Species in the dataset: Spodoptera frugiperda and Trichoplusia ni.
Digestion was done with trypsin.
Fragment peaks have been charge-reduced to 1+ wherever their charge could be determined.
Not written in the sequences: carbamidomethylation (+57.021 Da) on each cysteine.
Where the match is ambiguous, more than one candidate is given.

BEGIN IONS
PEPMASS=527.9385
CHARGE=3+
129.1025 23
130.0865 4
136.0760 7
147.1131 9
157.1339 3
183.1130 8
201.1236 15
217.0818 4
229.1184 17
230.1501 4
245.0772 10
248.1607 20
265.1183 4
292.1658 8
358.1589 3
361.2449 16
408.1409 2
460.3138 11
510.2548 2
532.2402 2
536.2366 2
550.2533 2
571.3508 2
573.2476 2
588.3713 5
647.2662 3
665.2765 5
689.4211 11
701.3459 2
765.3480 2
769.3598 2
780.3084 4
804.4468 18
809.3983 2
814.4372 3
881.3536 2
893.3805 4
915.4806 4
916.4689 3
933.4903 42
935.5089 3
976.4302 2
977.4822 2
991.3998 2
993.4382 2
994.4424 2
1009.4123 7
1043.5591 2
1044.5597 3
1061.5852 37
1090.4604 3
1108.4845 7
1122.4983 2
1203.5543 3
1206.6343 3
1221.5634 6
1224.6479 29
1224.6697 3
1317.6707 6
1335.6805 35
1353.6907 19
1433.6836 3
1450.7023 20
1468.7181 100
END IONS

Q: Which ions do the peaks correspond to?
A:
147.1131,y1
248.1607,y2
361.2449,y3
460.3138,y4
588.3713,y5
689.4211,y6
804.4468,y7
933.4903,y8
1061.5852,y9
1224.6479,y10
1353.6907,y11
1468.7181,y12
229.1184,b2
358.1589,b3
994.4424,b8
1122.4983,b9
1221.5634,b10
129.1025,y1-H2O
130.0865,y1-NH3
230.1501,y2-H2O
571.3508,y5-NH3
915.4806,y8-H2O
916.4689,y8-NH3
1044.5597,y9-NH3
1206.6343,y10-H2O
1335.6805,y11-H2O
1450.7023,y12-H2O
976.4302,b8-H2O
1203.5543,b10-H2O
201.1236,a2
217.0818,internal DT
245.0772,internal DE
292.1658,internal YK
408.1409,internal DEY
536.2366,internal DEYK
550.2533,internal EYKE
136.0760,immonium Y

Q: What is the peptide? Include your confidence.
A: LDEYKEDTQVLTK
Probability: 99%

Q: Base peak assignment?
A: m/z 1468.7181 is y12: the last 12 residues (DEYKEDTQVLTK), charge 1+.